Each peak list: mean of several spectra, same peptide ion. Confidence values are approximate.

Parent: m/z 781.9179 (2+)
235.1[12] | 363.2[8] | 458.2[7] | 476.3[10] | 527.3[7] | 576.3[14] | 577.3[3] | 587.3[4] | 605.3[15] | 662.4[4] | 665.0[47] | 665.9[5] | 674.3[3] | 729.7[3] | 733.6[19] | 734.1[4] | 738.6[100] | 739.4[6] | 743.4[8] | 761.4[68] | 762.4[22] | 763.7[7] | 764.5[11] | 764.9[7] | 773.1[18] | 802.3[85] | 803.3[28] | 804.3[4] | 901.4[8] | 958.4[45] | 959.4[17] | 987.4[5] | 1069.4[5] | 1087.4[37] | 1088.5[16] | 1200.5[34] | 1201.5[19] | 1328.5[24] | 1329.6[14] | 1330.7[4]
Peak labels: 576.3: y5, 802.3: y7, 901.4: y8, 958.4: y9, 1087.4: y10, 1200.5: y11, 1328.5: y12, 665.0: y12++, 733.6: y13++, 235.1: b2, 363.2: b3, 476.3: b4, 605.3: b5, 662.4: b6, 761.4: b7, 987.4: b9, 1069.4: y10-H2O, 458.2: b4-H2O, 587.3: b5-H2O, 743.4: b7-H2O, 773.1: parent-H2O++, 762.4: b7 isotope, 803.3: y7 isotope, 959.4: y9 isotope, 1088.5: y10 isotope, 1201.5: y11 isotope, 1329.6: y12 isotope
Peptide candidates:
* PHKIEGVPESNISR (99%)
PTMs: none | Elemental formula: C67H111N21O22 | Intensity explained: 78% | Bond coverage: 8 of 13 | Protein: Periplasmic oligopeptide-binding protein OppA (oppA, P23843) | Location: 54-67 | Order not shown by the fragments: P8-E9, S10-R14

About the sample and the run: The sample was obtained from Escherichia coli. MS2 fragmentation method: CID. Expect fragment mass errors of up to 0.5 m/z.